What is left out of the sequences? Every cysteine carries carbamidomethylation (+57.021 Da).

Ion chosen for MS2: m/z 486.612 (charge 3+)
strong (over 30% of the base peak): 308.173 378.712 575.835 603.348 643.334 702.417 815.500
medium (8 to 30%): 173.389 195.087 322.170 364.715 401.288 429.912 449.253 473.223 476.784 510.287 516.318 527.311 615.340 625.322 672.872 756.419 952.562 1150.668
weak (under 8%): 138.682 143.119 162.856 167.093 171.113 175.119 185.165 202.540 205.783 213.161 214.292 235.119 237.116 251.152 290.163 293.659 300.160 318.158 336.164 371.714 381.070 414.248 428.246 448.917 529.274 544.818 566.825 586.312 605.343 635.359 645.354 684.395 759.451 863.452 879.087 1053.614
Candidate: LGHPTHLVSDLLR (prob. 99%)
Modified residues: none | Chemical formula: C65H108N20O18 | Monoisotopic mass: 1456.8150 Da | Share of listed intensity explained: 84% | Backbone bonds with an ion: 11 of 12 | Observed mass: 1456.814 Da | Order not shown by the fragments: none
Assigned peaks: 143.119: a2 | 167.093: GH-CO internal | 171.113: b2 | 175.119: y1 | 185.165: LV-CO internal | 195.087: GH internal | 213.161: LV internal | 235.119: HP internal | 251.152: HL internal | 290.163: b3-H2O | 308.173: b3 | 322.170: b6++ | 378.712: b7++ | 401.288: y3 | 428.246: b8++ | 429.912: y11+++ | 448.917: y12+++ | 449.253: PTHL internal | 476.784: y8++ | 516.318: y4 | 527.311: y9++ | 529.274: b10++ | 566.825: y10-H2O++ | 575.835: y10++ | 603.348: y5 | 615.340: a6 | 625.322: b6-H2O | 635.359: y11-H2O++ | 643.334: b6 | 672.872: y12++ | 702.417: y6 | 756.419: b7 | 815.500: y7 | 952.562: y8 | 1053.614: y9 | 1150.668: y10

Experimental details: The sample originates from Ferrimicrobium acidiphilum DSM 19497. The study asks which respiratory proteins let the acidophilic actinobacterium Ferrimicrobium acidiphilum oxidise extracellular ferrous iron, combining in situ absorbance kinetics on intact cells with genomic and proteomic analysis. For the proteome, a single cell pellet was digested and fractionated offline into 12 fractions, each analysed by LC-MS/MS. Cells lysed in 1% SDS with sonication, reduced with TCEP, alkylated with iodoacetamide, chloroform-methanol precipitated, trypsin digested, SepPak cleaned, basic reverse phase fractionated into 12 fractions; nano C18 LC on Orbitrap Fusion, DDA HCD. enzyme=trypsin. MS2 spectra: HCD, acquired on Orbitrap Fusion.